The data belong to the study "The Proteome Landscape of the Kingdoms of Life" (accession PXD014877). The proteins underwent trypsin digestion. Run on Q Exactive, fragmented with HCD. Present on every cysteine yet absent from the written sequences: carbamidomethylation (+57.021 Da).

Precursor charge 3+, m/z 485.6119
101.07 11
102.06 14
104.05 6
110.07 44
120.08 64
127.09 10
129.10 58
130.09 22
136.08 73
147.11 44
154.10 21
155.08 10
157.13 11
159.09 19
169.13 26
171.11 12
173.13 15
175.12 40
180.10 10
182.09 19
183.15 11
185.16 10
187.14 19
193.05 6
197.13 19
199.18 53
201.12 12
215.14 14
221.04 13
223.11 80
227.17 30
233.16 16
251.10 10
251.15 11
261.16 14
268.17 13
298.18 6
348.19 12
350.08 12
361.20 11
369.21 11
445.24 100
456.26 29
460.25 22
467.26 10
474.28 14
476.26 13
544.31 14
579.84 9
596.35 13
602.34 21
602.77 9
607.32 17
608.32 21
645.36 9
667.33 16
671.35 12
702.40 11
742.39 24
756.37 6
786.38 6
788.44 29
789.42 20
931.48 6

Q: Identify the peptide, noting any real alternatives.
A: LITPVAAGSTVPSNK
Confidence: 0.99

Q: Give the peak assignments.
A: 147.11 (y1) | 261.16 (y2) | 348.19 (y3) | 445.24 (y4) | 544.31 (y5) | 645.36 (y6) | 789.42 (y8) | 931.48 (y10) | 227.17 (b2) | 129.10 (y1-H2O) | 130.09 (y1-NH3) | 199.18 (a2) | 268.17 (int. PVA) | 298.18 (int. TPV) | 369.21 (int. TPVA)

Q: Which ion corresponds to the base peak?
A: The signal at m/z 445.24 corresponds to y4, namely the last 4 residues (PSNK), charge 1+.

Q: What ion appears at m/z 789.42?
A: The signal at m/z 789.42 corresponds to y8, namely the last 8 residues (GSTVPSNK), charge 1+.